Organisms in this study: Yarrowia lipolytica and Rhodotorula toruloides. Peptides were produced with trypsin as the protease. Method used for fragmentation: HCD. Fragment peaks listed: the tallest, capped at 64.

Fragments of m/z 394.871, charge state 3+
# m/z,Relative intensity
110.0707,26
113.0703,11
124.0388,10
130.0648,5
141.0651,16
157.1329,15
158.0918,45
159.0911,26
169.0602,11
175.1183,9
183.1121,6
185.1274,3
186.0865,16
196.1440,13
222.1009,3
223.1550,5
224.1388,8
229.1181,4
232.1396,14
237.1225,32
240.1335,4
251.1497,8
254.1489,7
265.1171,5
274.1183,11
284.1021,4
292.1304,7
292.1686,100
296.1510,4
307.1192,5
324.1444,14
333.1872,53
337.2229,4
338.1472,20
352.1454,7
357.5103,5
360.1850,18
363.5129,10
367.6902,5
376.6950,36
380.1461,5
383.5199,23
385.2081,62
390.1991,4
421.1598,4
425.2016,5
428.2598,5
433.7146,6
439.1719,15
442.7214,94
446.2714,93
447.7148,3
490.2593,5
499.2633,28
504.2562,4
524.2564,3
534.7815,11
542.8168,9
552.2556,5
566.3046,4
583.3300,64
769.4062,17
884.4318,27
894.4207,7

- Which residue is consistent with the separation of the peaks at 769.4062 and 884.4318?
  The gap amounts to 115.0256; the matching residue is aspartate (D) at residue mass 115.0269.

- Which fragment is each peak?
  175.1183,y1 +R
232.1396,y2 +G
333.1872,y3 +T
446.2714,y4 +L
583.3300,y5 +H
292.1686,y5^2+
769.4062,y6 +W
385.2081,y6^2+
884.4318,y7 +D
442.7214,y7^2+
499.2633,y8^2+ +I
534.7815,y9^2+ +A
186.0865,b2 +NA
428.2598,y4-H2O
566.3046,y5-NH3
376.6950,y6-NH3^2+
433.7146,y7-H2O^2+
490.2593,y8-H2O^2+
169.0602,b2-NH3
158.0918,a2
157.1329,internal-AI-CO
185.1274,internal-AI
223.1550,internal-HL-CO
229.1181,internal-ID
251.1497,internal-HL
296.1510,internal-WH-CO
324.1444,internal-WH
439.1719,internal-DWH
552.2556,internal-IDWH
110.0707,immonium H
159.0911,immonium W

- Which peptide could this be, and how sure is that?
  - NAIDWHLTGR	0.99

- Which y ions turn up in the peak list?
  y1, y2, y3, y4, y5, y6, y7, y8 and y9.